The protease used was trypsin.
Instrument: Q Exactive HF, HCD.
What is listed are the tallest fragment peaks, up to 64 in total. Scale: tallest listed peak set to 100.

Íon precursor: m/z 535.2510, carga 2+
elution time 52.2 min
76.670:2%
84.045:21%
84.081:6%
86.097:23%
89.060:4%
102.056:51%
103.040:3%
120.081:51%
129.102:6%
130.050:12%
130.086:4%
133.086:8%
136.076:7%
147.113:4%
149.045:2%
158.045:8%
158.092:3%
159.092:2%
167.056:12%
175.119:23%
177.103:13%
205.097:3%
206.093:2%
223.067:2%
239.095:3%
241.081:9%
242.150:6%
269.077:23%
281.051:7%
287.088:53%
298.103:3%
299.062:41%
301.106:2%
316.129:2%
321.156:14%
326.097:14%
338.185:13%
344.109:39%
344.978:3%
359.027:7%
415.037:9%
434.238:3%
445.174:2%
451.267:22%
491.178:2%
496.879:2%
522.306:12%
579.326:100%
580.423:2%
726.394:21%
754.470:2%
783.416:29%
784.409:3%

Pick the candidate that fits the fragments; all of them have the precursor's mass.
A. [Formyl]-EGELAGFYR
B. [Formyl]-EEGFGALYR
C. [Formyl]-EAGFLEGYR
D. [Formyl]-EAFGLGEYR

Option: B; peptide: [Formyl]-EEGFGALYR.

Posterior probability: 85%
What each peak is: 84.045 is imm(E-H2O) | 86.097 is imm(L/I) | 102.056 is imm(E) | 120.081 is imm(F) | 130.050 is a1 | 136.076 is imm(Y) | 158.045 is b1 | 158.092 is y1-NH3 | 175.119 is y1 | 177.103 is GF-CO internal | 205.097 is GF internal | 242.150 is GAL internal | 269.077 is b2-H2O | 287.088 is b2 | 321.156 is y2-NH3 | 326.097 is b3-H2O | 338.185 is y2 | 344.109 is b3 | 434.238 is y3-NH3 | 451.267 is y3 | 491.178 is b4 | 522.306 is y4 | 579.326 is y5 | 726.394 is y6 | 783.416 is y7